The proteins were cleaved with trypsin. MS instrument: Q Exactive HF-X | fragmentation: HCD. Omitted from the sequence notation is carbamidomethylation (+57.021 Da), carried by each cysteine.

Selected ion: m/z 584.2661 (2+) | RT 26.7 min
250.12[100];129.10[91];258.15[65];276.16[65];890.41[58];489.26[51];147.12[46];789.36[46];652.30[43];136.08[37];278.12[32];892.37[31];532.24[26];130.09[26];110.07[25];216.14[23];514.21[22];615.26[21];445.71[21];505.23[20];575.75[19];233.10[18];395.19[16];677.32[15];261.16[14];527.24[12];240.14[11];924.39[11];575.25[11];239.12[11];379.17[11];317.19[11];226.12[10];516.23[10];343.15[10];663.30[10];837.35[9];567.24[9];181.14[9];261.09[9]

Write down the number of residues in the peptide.
It has 9 residues.

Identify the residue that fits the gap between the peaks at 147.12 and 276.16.
A difference of 129.04 is observed; it matches glutamate (E), residue mass 129.04.

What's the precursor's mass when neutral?
1166.518 Da, from (m/z − 1.00728) × 2.

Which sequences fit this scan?
* NYTHFNDEK | very strong, 99%

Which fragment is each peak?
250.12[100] [a2];129.10[91] [y1-H2O];258.15[65] [y2-H2O];276.16[65] [y2];890.41[58] [y7];489.26[51] [?];147.12[46] [y1];789.36[46] [y6];652.30[43] [y5];136.08[37] [imm Y];278.12[32] [b2];892.37[31] [b7];532.24[26] [?];130.09[26] [y1-NH3];110.07[25] [imm H];216.14[23] [?];514.21[22] [HFND internal];615.26[21] [?];445.71[21] [y7++];505.23[20] [y4];575.75[19] [precursor-NH3++];233.10[18] [?];395.19[16] [y6++];677.32[15] [?];261.16[14] [?];527.24[12] [y8++];240.14[11] [?];924.39[11] [?];575.25[11] [precursor-H2O++];239.12[11] [TH internal];379.17[11] [b3];317.19[11] [?];226.12[10] [?];516.23[10] [b4];343.15[10] [?];663.30[10] [b5];837.35[9] [?];567.24[9] [?];181.14[9] [?];261.09[9] [b2-NH3]

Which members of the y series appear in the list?
y1, y2, y4, y5, y6, y7 and y8.

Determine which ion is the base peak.
That's a2 at m/z 250.12, in other words the first 2 residues (NY), charge 1+, minus CO.

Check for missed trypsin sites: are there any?
The peptide contains none.

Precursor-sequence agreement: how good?
Calculated m/z: 584.2569; error: +15.7 ppm.